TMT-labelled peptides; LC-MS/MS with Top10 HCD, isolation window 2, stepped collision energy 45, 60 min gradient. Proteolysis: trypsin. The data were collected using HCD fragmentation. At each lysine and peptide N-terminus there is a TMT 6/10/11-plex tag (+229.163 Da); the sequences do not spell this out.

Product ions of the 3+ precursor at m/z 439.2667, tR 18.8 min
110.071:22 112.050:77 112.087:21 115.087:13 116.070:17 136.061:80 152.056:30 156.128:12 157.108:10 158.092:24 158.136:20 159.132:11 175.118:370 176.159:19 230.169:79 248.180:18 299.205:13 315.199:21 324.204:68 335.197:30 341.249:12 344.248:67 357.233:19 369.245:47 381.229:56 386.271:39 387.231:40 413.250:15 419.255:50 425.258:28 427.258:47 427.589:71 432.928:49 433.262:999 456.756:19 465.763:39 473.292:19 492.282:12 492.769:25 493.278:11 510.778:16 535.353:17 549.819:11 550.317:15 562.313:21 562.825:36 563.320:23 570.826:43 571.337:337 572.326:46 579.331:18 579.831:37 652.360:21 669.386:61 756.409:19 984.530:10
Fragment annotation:
ion	m/z
imm. R-NH3	112.087
y_1-H2O	157.108
y_1-NH3	158.092
y_1	175.118
cleaved tag	230.169
y_3-H2O^2+	315.199
y_3^2+	324.204
b_4^2+	335.197
b_1	386.271
prec-H2O^3+	433.262
y_6-H2O^2+	456.756
y_6^2+	465.763
int DK	473.292
b_6-NH3^2+	562.825
b_6^2+	571.337
b_4-NH3	652.360
b_4	669.386
int PADKD	756.409
Candidates:
#1 RPADKDR, moderate, 65%
Neutral mass: 1314.778 Da